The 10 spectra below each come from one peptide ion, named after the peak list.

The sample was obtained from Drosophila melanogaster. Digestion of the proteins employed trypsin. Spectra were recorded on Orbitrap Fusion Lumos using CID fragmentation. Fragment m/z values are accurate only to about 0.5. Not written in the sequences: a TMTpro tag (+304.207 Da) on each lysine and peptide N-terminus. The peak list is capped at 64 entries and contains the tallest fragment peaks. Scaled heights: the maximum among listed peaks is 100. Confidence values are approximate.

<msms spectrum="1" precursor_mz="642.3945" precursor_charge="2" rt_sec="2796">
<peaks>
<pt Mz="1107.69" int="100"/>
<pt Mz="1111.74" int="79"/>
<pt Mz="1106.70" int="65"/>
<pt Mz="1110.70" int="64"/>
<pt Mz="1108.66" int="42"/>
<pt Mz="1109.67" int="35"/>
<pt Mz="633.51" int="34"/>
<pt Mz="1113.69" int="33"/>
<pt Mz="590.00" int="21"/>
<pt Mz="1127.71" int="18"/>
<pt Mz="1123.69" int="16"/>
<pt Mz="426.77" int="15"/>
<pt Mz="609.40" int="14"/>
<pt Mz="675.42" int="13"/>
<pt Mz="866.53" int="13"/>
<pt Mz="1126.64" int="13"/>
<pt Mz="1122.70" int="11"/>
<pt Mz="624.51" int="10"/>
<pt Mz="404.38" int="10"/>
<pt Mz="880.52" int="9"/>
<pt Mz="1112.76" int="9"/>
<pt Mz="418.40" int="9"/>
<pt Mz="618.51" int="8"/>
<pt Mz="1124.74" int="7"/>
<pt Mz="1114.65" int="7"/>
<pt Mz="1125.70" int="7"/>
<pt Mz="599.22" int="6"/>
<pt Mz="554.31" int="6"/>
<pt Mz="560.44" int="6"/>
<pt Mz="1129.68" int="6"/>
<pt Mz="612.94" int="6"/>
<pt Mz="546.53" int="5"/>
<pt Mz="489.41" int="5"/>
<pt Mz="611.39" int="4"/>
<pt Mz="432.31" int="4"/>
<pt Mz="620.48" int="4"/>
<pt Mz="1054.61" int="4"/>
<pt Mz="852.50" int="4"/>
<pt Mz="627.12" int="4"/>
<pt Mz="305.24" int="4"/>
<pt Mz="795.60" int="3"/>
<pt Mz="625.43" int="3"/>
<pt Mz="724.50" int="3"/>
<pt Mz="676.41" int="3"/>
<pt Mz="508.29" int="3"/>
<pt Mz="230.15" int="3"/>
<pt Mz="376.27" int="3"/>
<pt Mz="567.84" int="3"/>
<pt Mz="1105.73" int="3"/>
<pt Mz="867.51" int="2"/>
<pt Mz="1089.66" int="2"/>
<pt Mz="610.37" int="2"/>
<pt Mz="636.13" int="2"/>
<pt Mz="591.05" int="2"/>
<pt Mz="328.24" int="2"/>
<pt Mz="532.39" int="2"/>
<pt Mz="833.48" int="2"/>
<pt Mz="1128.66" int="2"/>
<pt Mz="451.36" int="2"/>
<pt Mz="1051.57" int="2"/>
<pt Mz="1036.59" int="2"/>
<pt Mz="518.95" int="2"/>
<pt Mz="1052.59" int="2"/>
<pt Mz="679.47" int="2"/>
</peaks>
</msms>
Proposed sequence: LAADTGK [probable, 90%]
Interpreted peaks:
b1: 418.40
y1: 451.36
b2: 489.41
y2: 508.29
a3: 532.39
b3: 560.44
y3: 609.40
y3 13C: 610.37
precursor-H2O^2+: 633.51
b4: 675.42
b4 13C: 676.41
y4: 724.50
y5: 795.60
b6: 833.48
y6: 866.53
y6 13C: 867.51

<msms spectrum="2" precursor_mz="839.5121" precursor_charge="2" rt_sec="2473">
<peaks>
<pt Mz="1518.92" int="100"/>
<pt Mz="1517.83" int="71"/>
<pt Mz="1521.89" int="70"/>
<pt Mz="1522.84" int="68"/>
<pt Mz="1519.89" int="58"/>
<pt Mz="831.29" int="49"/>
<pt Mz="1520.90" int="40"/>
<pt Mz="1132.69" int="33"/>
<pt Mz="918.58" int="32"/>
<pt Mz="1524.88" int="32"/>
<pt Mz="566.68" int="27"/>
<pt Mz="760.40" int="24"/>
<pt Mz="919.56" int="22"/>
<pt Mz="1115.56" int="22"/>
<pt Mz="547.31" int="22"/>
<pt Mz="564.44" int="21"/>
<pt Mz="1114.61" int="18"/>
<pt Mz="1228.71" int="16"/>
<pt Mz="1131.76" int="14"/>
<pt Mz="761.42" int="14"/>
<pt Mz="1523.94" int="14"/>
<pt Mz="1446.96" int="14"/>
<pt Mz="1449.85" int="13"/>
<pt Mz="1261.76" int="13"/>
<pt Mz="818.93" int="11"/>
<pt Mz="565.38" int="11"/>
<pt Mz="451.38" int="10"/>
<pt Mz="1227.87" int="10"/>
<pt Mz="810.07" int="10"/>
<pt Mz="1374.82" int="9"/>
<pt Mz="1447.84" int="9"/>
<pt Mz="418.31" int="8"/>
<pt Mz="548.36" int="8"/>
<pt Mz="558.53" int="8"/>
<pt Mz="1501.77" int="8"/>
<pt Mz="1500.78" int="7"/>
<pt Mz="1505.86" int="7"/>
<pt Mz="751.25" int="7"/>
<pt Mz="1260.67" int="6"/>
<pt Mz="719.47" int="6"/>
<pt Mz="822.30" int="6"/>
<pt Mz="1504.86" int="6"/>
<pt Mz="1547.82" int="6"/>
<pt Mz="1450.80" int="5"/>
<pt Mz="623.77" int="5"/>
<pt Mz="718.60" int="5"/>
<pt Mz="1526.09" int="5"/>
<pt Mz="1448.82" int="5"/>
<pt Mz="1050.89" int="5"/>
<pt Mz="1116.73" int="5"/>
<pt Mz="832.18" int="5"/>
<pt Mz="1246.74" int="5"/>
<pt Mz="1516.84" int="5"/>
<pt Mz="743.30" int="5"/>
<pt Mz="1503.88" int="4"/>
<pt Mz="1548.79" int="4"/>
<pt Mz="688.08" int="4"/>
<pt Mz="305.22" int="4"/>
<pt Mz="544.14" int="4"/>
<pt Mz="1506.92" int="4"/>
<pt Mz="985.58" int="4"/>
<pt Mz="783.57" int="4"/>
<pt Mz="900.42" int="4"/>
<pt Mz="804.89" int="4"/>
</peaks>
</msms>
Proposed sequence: IEGRPGAELK [confident, 98%]
Interpreted peaks:
b1: 418.31
y1: 451.38
b2: 547.31
b2 13C: 548.36
y2: 564.44
y8^2+: 566.68
b4-NH3: 743.30
b4: 760.40
b4 13C: 761.42
y6: 918.58
y6 13C: 919.56
b7: 985.58
b8: 1114.61
y8: 1131.76
b9: 1227.87
y9: 1260.67

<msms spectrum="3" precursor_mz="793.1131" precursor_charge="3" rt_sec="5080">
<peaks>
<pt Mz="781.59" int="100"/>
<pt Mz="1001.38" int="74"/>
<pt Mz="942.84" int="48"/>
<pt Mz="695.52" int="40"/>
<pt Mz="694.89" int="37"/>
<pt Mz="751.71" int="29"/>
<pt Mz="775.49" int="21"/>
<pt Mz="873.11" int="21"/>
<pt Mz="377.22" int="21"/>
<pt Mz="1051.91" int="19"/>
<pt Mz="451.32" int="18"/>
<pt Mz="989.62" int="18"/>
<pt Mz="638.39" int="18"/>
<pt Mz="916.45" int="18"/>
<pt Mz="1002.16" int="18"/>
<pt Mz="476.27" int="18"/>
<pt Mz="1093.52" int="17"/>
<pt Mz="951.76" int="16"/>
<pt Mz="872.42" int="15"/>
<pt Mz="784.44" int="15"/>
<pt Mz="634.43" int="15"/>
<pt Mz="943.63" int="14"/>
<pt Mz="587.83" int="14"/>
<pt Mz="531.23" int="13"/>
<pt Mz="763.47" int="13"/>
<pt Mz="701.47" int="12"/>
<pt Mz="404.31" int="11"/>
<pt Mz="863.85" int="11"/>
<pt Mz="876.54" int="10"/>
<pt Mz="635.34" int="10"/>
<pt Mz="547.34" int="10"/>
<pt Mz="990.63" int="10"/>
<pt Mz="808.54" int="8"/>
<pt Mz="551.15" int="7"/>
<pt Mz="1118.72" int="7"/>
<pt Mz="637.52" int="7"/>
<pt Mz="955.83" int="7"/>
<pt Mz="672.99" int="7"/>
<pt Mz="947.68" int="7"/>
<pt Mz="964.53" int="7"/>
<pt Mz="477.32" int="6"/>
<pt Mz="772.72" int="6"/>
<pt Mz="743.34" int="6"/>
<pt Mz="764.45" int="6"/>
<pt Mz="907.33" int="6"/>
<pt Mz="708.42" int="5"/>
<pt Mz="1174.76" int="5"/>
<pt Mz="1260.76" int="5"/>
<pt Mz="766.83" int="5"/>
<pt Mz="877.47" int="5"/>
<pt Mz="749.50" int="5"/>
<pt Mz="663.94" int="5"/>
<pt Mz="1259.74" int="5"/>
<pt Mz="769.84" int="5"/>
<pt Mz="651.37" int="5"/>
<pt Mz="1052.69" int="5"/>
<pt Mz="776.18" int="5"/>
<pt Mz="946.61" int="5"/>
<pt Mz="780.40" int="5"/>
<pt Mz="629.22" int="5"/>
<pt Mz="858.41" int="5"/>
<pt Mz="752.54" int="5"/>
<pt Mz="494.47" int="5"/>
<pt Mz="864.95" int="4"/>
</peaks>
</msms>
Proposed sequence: VPTQSTSIGNVILESAVTTR [probable, 90%]
Interpreted peaks:
y3: 377.22
b1: 404.31
y4: 476.27
y4 13C: 477.32
y5: 547.34
y6: 634.43
b11^2+: 694.89
b12^2+: 751.71
y7: 763.47
y7 13C: 764.45
b14^2+: 872.42
y8: 876.54
y8 13C: 877.47
b15^2+: 916.45
b16-H2O^2+: 942.84
b16^2+: 951.76
y9: 989.62
y9 13C: 990.63
b17^2+: 1001.38
b18^2+: 1051.91
b8: 1118.72
y12: 1259.74

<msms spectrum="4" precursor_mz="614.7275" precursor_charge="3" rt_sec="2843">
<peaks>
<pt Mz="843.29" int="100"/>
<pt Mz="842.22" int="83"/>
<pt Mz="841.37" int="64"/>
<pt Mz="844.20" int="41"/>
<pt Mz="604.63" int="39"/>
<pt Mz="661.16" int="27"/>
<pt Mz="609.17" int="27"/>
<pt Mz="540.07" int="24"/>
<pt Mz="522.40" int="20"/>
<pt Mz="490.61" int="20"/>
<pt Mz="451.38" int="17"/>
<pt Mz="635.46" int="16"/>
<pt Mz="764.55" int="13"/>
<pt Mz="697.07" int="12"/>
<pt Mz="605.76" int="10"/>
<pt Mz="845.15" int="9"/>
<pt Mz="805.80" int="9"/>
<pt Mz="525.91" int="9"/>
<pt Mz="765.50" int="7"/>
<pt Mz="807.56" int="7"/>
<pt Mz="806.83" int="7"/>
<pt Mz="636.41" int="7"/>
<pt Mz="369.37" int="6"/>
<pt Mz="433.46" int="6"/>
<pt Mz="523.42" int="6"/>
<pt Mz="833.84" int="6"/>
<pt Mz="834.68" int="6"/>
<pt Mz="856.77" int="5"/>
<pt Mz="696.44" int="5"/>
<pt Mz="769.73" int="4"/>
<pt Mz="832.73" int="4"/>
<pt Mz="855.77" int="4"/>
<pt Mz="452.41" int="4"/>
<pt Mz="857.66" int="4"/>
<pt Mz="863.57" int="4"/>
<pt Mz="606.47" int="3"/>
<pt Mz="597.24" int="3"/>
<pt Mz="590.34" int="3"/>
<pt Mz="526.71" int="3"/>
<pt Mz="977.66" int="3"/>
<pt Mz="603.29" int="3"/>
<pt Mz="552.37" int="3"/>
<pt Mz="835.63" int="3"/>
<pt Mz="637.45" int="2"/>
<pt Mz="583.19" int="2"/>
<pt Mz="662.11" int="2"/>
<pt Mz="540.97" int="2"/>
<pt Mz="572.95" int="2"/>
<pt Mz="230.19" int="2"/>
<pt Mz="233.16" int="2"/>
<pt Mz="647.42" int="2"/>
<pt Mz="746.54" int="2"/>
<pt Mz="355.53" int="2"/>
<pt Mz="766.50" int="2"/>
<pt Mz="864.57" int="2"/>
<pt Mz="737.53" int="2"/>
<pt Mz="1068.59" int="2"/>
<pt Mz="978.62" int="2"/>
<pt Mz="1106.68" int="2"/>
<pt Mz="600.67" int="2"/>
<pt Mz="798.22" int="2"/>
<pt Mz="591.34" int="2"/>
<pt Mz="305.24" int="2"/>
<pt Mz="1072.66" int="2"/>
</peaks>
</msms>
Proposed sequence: KQNVELAK [confident, 99%]
Interpreted peaks:
b1^2+: 369.37
y1: 451.38
y1 13C: 452.41
b3^2+: 490.61
y2: 522.40
y2 13C: 523.42
b4^2+: 540.07
b5^2+: 604.63
precursor-H2O^3+: 609.17
y3: 635.46
y3 13C: 636.41
b6^2+: 661.16
b7^2+: 696.44
y4: 764.55
y4 13C: 765.50
y5: 863.57
y5 13C: 864.57
y6: 977.66
y6 13C: 978.62

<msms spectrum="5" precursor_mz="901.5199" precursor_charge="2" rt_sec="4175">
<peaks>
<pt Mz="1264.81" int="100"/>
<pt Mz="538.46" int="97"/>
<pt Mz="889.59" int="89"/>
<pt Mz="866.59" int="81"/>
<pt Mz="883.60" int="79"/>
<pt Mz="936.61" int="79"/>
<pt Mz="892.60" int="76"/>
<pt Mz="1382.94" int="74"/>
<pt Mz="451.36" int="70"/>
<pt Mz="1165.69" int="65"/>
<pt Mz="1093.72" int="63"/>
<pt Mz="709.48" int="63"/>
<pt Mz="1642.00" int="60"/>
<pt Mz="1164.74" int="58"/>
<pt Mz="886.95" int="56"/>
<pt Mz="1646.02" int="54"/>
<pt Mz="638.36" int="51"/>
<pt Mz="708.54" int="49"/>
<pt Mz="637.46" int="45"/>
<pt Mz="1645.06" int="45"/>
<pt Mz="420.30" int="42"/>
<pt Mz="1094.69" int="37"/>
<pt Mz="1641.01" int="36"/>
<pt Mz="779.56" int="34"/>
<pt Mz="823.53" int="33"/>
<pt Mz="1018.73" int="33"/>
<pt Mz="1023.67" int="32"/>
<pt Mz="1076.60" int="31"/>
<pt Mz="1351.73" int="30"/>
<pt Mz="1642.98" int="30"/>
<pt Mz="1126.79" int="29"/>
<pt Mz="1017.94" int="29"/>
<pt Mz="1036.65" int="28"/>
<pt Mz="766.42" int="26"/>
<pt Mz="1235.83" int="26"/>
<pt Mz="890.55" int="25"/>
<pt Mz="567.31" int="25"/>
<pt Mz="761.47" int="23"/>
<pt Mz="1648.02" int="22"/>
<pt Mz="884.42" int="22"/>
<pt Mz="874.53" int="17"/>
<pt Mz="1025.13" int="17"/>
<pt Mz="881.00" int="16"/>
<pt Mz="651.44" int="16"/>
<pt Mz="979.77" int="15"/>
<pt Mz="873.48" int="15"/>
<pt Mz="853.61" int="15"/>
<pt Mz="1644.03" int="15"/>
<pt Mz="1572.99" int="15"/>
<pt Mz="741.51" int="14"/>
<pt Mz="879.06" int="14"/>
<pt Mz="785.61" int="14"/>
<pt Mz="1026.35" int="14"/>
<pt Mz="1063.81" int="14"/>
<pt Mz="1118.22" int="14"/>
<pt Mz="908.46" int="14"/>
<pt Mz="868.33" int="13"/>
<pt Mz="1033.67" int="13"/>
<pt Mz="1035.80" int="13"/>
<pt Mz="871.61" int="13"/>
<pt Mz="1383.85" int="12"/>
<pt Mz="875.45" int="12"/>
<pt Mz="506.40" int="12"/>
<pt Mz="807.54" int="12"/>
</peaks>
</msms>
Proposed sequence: DFAAGGISAAVSK [confident, 99%]
Interpreted peaks:
b1: 420.30
y1: 451.36
y2: 538.46
b2: 567.31
y3: 637.46
b3: 638.36
y4: 708.54
b4: 709.48
y5-H2O: 761.47
b5: 766.42
y5: 779.56
b6: 823.53
y6: 866.59
precursor-H2O^2+: 892.60
b7: 936.61
y7: 979.77
b8: 1023.67
y8: 1036.65
b9-H2O: 1076.60
y9: 1093.72
y10: 1164.74
b10: 1165.69
y11: 1235.83
b11: 1264.81
b12: 1351.73
y12: 1382.94
y12 13C: 1383.85

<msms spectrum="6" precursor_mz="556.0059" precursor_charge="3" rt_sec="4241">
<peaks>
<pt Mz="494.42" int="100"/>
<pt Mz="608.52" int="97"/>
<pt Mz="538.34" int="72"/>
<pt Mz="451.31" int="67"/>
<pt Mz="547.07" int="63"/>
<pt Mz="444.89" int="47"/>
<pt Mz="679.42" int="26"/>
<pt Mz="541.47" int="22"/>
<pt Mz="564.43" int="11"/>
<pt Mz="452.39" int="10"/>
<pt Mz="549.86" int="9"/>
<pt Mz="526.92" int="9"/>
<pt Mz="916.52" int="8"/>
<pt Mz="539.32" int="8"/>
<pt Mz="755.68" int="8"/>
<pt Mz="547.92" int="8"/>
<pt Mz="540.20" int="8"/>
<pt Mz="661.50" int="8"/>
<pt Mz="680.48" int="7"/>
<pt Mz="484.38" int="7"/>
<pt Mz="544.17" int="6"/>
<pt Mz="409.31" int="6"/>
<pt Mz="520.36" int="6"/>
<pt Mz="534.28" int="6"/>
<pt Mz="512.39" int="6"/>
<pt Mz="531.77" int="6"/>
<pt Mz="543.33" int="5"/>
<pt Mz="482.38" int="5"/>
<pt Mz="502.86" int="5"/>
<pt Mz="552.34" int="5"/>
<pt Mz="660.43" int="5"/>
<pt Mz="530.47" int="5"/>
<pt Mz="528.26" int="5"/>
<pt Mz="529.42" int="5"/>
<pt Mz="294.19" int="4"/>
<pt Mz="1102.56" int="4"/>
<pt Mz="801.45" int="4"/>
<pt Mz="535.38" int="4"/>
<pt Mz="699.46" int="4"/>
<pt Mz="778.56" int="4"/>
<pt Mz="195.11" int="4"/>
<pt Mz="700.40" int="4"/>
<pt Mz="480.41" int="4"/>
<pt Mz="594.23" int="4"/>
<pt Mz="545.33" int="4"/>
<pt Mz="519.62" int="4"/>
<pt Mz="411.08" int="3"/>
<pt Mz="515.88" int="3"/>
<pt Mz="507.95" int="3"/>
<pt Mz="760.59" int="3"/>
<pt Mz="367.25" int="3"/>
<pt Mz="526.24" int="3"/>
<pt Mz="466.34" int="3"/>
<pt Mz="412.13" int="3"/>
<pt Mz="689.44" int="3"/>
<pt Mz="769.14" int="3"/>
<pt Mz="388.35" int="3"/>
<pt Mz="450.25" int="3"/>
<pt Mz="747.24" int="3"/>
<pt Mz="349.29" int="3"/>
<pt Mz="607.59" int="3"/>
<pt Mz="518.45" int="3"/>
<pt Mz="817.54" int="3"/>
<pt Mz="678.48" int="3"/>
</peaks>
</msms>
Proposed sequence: AALEQAVDIK [confident, 99%]
Interpreted peaks:
b5^2+: 409.31
b6^2+: 444.89
y1: 451.31
y1 13C: 452.39
b7^2+: 494.42
y2: 564.43
b9^2+: 608.52
y3: 679.42
y3 13C: 680.48
b4: 689.44
y4: 778.56
b5: 817.54
b8: 1102.56

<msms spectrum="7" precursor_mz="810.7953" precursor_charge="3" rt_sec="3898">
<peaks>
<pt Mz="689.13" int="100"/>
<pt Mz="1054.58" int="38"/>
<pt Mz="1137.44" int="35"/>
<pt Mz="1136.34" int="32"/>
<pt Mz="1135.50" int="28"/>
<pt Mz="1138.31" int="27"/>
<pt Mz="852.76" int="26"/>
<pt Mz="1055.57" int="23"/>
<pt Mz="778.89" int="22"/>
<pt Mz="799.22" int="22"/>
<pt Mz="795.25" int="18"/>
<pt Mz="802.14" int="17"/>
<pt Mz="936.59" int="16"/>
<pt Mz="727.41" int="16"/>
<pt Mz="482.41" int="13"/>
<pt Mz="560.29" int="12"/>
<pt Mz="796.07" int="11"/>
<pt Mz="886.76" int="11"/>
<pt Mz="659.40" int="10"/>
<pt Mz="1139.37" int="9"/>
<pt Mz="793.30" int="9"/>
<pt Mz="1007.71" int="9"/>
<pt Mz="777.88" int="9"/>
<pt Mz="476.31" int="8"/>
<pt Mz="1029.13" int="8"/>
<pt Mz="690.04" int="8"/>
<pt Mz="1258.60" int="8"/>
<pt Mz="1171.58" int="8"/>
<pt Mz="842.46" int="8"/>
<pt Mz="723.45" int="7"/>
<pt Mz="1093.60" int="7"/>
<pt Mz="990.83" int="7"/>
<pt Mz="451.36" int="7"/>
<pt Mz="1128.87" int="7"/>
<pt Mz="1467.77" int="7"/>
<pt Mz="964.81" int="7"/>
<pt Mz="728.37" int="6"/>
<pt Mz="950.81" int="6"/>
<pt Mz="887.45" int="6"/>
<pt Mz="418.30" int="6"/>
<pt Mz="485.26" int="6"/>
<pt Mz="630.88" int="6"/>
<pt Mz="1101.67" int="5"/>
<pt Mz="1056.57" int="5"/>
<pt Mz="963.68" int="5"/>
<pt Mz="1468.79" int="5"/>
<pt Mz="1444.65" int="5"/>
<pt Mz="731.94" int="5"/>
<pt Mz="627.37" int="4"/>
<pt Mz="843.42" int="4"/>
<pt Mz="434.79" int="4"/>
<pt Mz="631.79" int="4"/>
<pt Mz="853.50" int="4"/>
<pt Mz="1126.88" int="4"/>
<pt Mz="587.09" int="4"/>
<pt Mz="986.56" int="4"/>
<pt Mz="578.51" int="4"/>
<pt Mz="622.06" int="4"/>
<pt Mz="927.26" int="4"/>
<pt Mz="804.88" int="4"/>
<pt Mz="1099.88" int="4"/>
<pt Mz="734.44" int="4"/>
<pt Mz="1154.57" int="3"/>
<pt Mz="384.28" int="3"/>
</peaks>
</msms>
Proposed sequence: IIKPGGSDPDDFEK [confident, 99%]
Interpreted peaks:
b1: 418.30
y1: 451.36
b3^2+: 482.41
b8^2+: 689.13
y3: 727.41
y3 13C: 728.37
y11^2+: 734.44
b10^2+: 795.25
y4: 842.46
y4 13C: 843.42
b11^2+: 852.76
y12^2+: 950.81
b3: 963.68
b13^2+: 990.83
y6: 1054.58
y6 13C: 1055.57
b5-H2O: 1099.88
y11: 1467.77
y11 13C: 1468.79

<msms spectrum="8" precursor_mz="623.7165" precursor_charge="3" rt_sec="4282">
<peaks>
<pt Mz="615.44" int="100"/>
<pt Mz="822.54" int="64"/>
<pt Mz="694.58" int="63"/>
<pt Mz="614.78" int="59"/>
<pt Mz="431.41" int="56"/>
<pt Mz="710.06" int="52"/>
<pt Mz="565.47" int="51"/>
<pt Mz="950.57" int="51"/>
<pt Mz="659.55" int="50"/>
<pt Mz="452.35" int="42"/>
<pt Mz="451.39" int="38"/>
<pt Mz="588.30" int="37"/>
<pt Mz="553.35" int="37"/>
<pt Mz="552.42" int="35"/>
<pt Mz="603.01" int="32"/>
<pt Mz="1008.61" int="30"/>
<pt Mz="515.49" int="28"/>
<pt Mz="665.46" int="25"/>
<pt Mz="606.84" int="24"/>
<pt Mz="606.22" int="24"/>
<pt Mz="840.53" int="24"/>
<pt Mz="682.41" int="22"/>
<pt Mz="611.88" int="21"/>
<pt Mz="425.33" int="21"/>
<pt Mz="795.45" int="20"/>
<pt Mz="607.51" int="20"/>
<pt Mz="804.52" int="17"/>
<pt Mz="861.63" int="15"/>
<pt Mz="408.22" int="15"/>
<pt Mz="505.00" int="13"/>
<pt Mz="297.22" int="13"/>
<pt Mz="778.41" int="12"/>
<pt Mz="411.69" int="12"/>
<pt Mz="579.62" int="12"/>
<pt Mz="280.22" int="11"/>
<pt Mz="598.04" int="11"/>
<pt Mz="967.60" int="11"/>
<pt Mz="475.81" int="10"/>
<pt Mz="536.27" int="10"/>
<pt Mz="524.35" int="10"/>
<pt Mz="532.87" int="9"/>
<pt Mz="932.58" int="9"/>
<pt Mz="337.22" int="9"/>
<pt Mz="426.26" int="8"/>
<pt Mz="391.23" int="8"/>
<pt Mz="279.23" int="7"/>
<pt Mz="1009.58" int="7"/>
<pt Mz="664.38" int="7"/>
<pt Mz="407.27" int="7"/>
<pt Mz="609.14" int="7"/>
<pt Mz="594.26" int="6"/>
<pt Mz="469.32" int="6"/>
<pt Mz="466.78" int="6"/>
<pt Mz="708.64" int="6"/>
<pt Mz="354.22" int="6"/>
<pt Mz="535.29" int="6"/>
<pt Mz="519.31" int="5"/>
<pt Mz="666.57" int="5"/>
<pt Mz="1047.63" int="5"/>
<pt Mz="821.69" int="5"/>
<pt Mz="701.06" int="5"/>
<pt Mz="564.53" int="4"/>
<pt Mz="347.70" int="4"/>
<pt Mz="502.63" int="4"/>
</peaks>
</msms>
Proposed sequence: TLYSAPAPVITK [confident, 99%]
Interpreted peaks:
y5^2+: 431.41
y1: 451.39
y6^2+: 466.78
b6^2+: 469.32
b7^2+: 505.00
y7^2+: 515.49
b2: 519.31
y2-NH3: 535.29
y2: 552.42
b8^2+: 553.35
b9^2+: 603.01
b10^2+: 659.55
b3-H2O: 664.38
y3: 665.46
y3 13C: 666.57
b3: 682.41
b11-H2O^2+: 701.06
b11^2+: 710.06
b5-H2O: 822.54
b5: 840.53
y5: 861.63
y6: 932.58
b7: 1008.61
b7 13C: 1009.58

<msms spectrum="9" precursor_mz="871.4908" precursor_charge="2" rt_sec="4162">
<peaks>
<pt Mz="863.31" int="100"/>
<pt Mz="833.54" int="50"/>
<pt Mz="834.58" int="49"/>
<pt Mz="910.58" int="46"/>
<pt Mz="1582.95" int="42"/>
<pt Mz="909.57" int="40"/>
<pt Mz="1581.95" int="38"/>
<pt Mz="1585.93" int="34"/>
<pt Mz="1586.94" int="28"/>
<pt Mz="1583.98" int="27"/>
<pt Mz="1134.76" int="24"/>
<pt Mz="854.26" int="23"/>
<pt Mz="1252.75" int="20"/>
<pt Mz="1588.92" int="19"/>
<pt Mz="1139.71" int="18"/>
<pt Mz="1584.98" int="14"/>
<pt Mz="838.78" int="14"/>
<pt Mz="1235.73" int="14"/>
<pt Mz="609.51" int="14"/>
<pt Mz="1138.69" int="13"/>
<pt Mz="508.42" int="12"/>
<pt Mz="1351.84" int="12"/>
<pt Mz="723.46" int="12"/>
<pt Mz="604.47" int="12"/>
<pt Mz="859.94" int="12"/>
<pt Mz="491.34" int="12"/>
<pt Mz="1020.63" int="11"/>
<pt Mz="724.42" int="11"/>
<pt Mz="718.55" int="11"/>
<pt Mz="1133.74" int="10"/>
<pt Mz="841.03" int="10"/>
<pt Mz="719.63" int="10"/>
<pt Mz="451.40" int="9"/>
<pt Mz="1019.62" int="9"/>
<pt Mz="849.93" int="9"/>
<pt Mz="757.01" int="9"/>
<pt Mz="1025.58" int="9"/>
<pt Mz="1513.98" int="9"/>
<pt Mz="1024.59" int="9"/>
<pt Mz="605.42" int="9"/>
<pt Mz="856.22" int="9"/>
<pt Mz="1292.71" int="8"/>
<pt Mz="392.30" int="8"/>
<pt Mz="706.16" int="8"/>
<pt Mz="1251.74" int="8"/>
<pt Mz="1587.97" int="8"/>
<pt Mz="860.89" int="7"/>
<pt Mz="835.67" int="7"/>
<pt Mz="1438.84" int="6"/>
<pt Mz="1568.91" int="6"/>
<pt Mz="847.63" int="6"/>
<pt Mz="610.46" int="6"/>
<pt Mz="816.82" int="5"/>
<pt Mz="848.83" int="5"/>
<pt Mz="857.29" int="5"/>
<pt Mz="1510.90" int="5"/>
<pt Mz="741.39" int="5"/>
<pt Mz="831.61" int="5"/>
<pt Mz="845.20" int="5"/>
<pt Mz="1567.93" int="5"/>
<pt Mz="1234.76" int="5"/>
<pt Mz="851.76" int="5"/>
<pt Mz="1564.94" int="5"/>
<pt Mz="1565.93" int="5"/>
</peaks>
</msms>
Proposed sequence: SVLNDWNTGK [confident, 99%]
Interpreted peaks:
b1: 392.30
y1: 451.40
b2: 491.34
y2: 508.42
b3: 604.47
y3: 609.51
y3 13C: 610.46
b4: 718.55
y4: 723.46
b5: 833.54
y5: 909.57
b6: 1019.62
y6: 1024.59
b7: 1133.74
y7: 1138.69
y8: 1251.74

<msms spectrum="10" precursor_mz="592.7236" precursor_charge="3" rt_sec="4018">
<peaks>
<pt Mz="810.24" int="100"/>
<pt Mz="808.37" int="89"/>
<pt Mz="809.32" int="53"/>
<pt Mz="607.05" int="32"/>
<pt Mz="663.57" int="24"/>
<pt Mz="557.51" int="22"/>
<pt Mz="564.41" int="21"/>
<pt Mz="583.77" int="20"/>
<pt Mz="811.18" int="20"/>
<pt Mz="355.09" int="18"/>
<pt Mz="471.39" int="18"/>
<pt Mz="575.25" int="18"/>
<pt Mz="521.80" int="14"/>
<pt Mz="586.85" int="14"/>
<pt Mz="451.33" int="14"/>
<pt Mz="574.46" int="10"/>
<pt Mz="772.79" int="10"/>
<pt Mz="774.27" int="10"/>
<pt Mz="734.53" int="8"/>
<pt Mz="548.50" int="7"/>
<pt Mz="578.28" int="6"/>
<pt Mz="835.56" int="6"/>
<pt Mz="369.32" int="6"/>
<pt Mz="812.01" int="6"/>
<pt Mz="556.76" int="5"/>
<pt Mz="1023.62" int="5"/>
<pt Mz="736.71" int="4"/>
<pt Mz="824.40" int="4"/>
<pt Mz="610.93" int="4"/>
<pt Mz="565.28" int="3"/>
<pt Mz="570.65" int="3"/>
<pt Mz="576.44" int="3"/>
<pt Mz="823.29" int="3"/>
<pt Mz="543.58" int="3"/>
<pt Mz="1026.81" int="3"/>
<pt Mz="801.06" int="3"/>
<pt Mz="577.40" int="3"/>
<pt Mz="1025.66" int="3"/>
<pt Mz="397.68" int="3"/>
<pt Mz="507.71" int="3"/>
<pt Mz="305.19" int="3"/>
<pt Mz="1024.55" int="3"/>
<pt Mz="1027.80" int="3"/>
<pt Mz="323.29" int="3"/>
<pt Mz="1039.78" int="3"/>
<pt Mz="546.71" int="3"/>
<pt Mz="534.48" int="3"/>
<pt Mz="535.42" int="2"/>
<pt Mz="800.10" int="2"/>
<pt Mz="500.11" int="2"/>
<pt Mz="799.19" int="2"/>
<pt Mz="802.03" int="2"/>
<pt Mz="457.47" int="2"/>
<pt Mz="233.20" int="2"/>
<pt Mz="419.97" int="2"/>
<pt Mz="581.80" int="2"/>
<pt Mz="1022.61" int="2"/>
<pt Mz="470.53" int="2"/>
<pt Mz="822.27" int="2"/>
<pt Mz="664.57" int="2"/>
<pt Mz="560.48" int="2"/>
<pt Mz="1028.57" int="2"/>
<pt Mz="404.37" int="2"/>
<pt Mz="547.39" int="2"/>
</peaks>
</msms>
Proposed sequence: KGFTAVLK [confident, 99%]
Interpreted peaks:
b1^2+: 369.32
y1: 451.33
b3^2+: 471.39
b4^2+: 521.80
b5^2+: 557.51
y2: 564.41
y2 13C: 565.28
precursor-H2O^3+: 586.85
b6^2+: 607.05
y3 or b7^2+: 663.57
y4: 734.53
y5: 835.56
y7-NH3: 1022.61
b4-NH3: 1025.66
y7: 1039.78